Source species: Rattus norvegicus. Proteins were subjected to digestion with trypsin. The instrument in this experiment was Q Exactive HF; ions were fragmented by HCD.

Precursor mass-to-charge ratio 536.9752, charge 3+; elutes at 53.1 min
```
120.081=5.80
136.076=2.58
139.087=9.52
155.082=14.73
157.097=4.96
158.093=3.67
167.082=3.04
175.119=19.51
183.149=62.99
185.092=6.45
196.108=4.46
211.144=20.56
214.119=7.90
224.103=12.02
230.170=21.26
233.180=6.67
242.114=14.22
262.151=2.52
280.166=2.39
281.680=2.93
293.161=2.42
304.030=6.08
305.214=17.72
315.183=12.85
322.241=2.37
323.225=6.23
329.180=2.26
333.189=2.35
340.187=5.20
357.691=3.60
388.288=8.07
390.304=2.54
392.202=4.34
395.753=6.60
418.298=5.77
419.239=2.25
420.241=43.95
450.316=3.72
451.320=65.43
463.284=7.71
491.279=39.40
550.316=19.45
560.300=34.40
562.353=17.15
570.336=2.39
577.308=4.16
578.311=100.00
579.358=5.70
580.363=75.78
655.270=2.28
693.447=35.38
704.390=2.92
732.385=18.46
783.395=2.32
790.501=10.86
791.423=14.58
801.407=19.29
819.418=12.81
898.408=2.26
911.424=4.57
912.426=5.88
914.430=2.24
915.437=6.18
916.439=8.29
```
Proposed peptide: [TMTpro]-DASPGSPLEK[TMTpro] (prob. 0.99)
Molecular formula: C58[13C]14H119N13[15N]4O23; Theoretical neutral mass: 1607.9016 Da; Intensity explained: 78%; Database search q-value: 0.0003; Precursor neutral mass: 1607.904 Da; Residues whose order the peaks leave open: P4-G5
Identified fragments:
y_1	451.320
y_2	580.363
y_3	693.447
y_4	790.501
y_4++	395.753
b_1	420.241
b_2	491.279
b_3	578.311
b_5	732.385
b_6	819.418
y_2-H2O	562.353
y_2-H2O++	281.680
b_3-H2O	560.300
b_6-H2O	801.407
a_2	463.284
a_3	550.316
a_5	704.390
a_6	791.423
internal-PG	155.082
internal-SP-CO	157.097
internal-SP-H2O	167.082
internal-PL-CO	183.149
internal-SP	185.092
internal-PL	211.144
internal-SPG-H2O	224.103
internal-SPG	242.114
internal-PLE	340.187
cleaved tag	305.214